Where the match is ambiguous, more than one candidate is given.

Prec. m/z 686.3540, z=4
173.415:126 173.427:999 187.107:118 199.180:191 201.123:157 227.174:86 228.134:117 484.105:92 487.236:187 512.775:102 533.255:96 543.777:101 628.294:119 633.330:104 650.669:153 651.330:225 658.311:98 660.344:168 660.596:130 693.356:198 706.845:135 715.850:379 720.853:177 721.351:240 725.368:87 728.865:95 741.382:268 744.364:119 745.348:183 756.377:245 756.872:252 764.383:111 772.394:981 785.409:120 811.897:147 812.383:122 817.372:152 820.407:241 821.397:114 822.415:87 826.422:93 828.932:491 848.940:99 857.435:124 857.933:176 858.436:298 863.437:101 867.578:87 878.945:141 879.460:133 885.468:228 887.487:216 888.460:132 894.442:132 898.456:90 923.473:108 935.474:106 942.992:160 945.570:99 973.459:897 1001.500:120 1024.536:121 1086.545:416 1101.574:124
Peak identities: 533.26 y5, 887.49 y9, 1024.54 y10 +H, 512.78 y10 2+, 651.33 y12 2+ +NY, 715.85 y13 2+ +E, 772.39 y14 2+ +L, 828.93 y15 2+ +I, 885.47 y16 2+ +I, 942.99 y17 2+ +D, 658.31 b6, 745.35 b7 +S, 858.44 b8 +L, 973.46 b9 +D, 487.24 b9 2+, 1086.55 b10 +I, 543.78 b10 2+, 706.85 y13-H2O 2+, 187.11 internal-VS, 199.18 internal-II-CO, 201.12 internal-SL, 227.17 internal-II
Peptide matches:
1. GVSREESLDIILENYHGLALGAEEK 0.90
Elemental formula: C119H192N32O42
Theoretical neutral mass: 2741.3872 Da
Share of listed intensity explained: 47%
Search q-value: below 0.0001
From protein: Beta-phosphoglucomutase (pgmB, C0CX73)
Species: [Clostridium] asparagiforme
Precursor neutral mass: 2741.387 Da

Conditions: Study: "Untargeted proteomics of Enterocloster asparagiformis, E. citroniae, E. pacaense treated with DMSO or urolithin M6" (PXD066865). The proteins had been digested by trypsin. Instrument for these spectra: Orbitrap Fusion.